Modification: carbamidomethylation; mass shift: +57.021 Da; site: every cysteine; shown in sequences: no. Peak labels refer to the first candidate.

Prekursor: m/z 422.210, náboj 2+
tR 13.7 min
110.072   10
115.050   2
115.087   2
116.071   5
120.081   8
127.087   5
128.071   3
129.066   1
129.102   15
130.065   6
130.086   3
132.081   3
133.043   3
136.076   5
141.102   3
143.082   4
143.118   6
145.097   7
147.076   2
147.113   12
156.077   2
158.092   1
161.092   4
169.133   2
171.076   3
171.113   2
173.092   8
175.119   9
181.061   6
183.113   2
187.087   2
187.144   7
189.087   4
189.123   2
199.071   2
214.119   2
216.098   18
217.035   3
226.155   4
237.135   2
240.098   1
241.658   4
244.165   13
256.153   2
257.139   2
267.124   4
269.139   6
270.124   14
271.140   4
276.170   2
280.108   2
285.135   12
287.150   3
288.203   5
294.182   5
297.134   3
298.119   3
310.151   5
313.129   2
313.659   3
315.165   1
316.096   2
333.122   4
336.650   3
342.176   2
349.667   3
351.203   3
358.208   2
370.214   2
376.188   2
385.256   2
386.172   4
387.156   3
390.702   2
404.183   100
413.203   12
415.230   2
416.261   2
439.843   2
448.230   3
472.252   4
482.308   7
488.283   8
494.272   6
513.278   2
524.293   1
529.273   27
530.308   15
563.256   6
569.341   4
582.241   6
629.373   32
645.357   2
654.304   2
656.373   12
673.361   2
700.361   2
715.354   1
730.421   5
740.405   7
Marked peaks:
y6: 529.273
y1-H2O: 129.102
y2: 244.165
precursor-H2O^2: 413.203
y1: 147.113
b6-H2O: 582.241
y5: 472.252
y2-H2O: 226.155
b2-H2O: 297.134
b2-NH3: 298.119
y1-NH3: 130.086
y7-NH3^2: 349.667
a2: 287.150
y3: 358.208
y4: 415.230
y7: 715.354
Sequences that fit:
1) QWGGGNPK (confident, 99%)
Chemical formula: C37H54N12O11
Share of listed intensity explained: 19%
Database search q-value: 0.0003
Precursor neutral mass: 842.405 Da
Residues the ladder does not order: none
Likely interfering peptide: SQVNQLR/2 at m/z 422.74, with y1 175.119, b2 216.098, y2 288.203, b3 315.165, y3 416.261, y4 530.308, y5 629.373

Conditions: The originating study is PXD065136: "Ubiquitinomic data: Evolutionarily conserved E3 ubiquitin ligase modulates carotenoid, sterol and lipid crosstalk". The sample analysed here came from Phaffia rhodozyma. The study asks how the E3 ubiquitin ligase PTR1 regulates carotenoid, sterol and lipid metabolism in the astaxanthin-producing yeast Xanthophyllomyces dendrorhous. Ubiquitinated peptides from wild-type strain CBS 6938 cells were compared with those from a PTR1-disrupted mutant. Sample details: strain: CBS 6938; material: cells; time: 12 h culture; extract: K-ε-GG ubiquitin remnant peptide enrichment. Cleaved with trypsin. For these measurements the instrument was Q Exactive HF-X and fragmentation was done by HCD.